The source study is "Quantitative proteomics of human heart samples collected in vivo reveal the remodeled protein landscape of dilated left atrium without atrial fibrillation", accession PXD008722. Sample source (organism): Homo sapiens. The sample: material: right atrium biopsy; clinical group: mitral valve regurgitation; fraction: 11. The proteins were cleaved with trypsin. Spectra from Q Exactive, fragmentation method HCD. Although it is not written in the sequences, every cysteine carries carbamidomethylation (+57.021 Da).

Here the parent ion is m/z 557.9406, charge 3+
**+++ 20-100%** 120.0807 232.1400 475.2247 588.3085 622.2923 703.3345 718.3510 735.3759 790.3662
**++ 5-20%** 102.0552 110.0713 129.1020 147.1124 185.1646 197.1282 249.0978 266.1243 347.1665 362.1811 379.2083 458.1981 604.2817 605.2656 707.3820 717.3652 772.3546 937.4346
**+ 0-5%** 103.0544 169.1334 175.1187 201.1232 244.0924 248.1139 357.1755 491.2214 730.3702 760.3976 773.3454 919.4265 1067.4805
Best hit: QHIENLFSDLQDGR, near certain, 99%
Mods: none
Calculated mass: 1670.8012 Da
Source protein: Dystrophin (DMD, P11532)
Location: 35-48
Organism: Homo sapiens
Observed mass: 1670.800 Da
Residues the ladder does not order: Q1-H2, E4-N5
Ion assignments:
102.06 → imm. E
110.07 → imm. H
120.08 → imm. F
175.12 → y1
232.14 → y2
244.09 → int. EN
248.11 → b2-18
249.10 → b2-17
266.12 → b2
347.17 → y3
357.18 → int. IEN
362.18 → b3-17
379.21 → b3
458.20 → y4-17
475.22 → y4
491.22 → b4-17
588.31 → y5
604.28 → b5-18
605.27 → b5-17
622.29 → b5
703.33 → y6
707.38 → a6
717.37 → b6-18
718.35 → b6-17
735.38 → b6
772.35 → y7-18
773.35 → y7-17
790.37 → y7
919.43 → y8-18
937.43 → y8
1067.48 → b9-17